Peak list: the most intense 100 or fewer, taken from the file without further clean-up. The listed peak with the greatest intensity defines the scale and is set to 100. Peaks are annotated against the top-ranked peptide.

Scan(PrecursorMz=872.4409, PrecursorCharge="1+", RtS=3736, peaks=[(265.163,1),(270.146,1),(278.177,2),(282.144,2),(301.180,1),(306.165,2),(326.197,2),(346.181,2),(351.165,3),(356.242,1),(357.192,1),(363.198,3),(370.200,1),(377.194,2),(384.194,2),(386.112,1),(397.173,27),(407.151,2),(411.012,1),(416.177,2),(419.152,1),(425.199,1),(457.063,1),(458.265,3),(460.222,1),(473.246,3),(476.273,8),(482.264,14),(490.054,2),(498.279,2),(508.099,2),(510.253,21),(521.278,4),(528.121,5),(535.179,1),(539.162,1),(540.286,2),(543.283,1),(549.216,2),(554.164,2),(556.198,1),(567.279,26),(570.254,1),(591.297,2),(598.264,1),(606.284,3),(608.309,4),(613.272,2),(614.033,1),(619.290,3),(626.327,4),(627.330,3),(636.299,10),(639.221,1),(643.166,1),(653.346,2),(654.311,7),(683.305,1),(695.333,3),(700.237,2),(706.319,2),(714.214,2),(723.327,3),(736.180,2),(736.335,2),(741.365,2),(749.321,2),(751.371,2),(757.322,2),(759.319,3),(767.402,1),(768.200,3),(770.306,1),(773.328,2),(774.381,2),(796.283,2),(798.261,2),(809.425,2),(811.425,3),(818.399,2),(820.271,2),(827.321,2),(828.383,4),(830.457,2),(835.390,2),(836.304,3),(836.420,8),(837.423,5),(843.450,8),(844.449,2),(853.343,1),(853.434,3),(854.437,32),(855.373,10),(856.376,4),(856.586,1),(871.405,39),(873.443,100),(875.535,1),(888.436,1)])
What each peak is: 854.437 precursor-H2O, 397.173 b4, 567.279 b6, 510.253 b5, 482.264 a5, 636.299 b7-H2O, 476.273 y5, 654.311 b7, 723.327 b8-H2O, 363.198 y4, 458.265 y5-H2O, 741.365 b8, 282.144 b3, 306.165 y3, 591.297 y6
Rank 1: (pyro)-QVADLGSSL, high
PTMs: cyclisation to pyroglutamate on the N-terminus | Elemental formula: C37H61N9O15 | Calculated mass: 871.4287 Da | Share of listed intensity explained: 33% | Bonds covered: 6 of 8 | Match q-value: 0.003 | Protein match: Ubiquitin carboxyl-terminal hydrolase 9X (USP9X, Q93008) | Location: 1023-1031 | Order not shown by the fragments: Q1-A3

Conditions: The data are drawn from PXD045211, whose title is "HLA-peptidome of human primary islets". Species: Homo sapiens. Recorded for this sample: material: pancreatic islets; clinical group: non-diabetic donor; treatment: none (untreated); extract: HLA class I-bound peptides (W6/32 immunoprecipitation). Undigested sample; no protease applied. The mass spectrometer used for acquisition was timsTOF SCP.